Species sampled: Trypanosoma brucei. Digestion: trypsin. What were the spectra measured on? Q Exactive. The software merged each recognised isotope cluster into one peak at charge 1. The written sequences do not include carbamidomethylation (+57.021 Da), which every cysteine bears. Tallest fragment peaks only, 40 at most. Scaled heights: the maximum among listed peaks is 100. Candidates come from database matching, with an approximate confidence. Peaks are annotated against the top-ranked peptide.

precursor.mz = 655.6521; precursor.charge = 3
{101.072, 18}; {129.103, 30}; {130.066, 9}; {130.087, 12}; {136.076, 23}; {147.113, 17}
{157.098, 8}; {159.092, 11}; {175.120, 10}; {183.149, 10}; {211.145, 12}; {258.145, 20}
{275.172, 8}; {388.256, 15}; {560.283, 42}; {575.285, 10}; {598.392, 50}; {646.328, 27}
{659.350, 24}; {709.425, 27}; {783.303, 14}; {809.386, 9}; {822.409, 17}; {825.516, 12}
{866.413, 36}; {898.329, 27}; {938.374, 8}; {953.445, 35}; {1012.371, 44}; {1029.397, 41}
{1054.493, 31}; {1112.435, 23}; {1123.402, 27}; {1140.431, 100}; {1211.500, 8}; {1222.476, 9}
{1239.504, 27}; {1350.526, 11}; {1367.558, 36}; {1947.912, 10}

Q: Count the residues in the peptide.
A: Peptide length = 17 residues.

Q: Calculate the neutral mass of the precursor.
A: First m/z − 1.00728, then × 3: 1963.934 Da.

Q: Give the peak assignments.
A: {"101.072": "imm. Q", "129.103": "y1-H2O", "130.087": "y1-NH3", "147.113": "y1", "183.149": "int(PI-CO)", "211.145": "int(PI)", "258.145": "y2-NH3", "275.172": "y2", "388.256": "y3", "598.392": "y5", "709.425": "y6-NH3", "783.303": "b7", "825.516": "y7", "898.329": "b8", "1012.371": "b9", "1112.435": "a10", "1123.402": "b10-NH3", "1140.431": "b10", "1211.500": "a11", "1222.476": "b11-NH3", "1239.504": "b11", "1350.526": "b12-NH3", "1367.558": "b12"}

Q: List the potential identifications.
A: SDDRGHDDNQVQPILQK
How sure: near certain, 99%